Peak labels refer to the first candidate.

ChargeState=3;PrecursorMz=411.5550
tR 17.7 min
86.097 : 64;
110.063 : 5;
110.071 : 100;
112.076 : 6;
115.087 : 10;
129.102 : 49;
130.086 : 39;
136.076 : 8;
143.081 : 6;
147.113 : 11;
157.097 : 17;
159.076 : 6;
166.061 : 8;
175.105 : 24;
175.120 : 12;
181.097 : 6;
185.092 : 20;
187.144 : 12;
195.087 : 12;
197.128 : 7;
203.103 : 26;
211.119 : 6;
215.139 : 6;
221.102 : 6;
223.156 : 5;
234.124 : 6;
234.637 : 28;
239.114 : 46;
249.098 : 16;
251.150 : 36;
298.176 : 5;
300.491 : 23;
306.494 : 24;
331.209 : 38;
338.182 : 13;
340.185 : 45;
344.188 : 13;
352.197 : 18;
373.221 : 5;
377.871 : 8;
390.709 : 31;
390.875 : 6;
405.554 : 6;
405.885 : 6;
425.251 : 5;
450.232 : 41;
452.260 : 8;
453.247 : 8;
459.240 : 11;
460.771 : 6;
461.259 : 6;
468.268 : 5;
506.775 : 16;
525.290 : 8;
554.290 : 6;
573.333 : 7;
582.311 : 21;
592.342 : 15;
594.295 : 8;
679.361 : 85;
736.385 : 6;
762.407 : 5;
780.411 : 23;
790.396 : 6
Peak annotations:
* 110.071 = immonium H
* 679.361 = y7
* 86.097 = immonium L/I
* 129.102 = int. GV-CO
* 239.114 = int. HT
* 340.185 = y7^2+
* 450.232 = y9-H2O^2+
* 331.209 = y3
* 251.150 = int. LH
* 390.709 = y8^2+
* 234.637 = y4^2+
* 203.103 = b2
* 175.105 = a2
* 306.494 = y9^3+
* 780.411 = y8
* 582.311 = y6
* 185.092 = b2-H2O
* 352.197 = int. TLH
* 157.097 = int. GV
* 506.775 = y10-H2O^2+
* 344.188 = y10^3+
* 195.087 = int. GH
* 175.120 = y1
* 187.144 = int. TL-CO
* 459.240 = y9^2+
* 377.871 = y11^3+
* 525.290 = y5
* 453.247 = b4
* 197.128 = int. TL-H2O
* 405.885 = precursor-H2O^3+ 13C
* 215.139 = int. TL
* 405.554 = precursor-H2O^3+
* 211.119 = int. HT-CO
* 221.102 = int. HT-H2O
* 554.290 = b5
* 298.176 = b3-H2O
* 425.251 = a4
* 223.156 = int. LH-CO
* 468.268 = y4
* 762.407 = y8-H2O
Best hit: TTLHTPGGHGVR (almost certain, 99%)
Modified residues: none
Molecular formula: C52H85N19O16
Precursor error: +0.8 ppm
Explained intensity: 79%
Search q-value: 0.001
Termini: one end was not made by the enzyme

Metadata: Material from Maribacter sp. MAR_2009_72 was analysed. The sample: strain: MAR_2009_72 (DSM 29384); material: cells; medium: HaHa_100V with 0.3 g/L casamino acids; treatment: galactose; dose: 2 g/L; time: harvest at OD600 0.25. Digestion enzyme: trypsin. The instrument in this experiment was Q Exactive HF; ions were fragmented by HCD.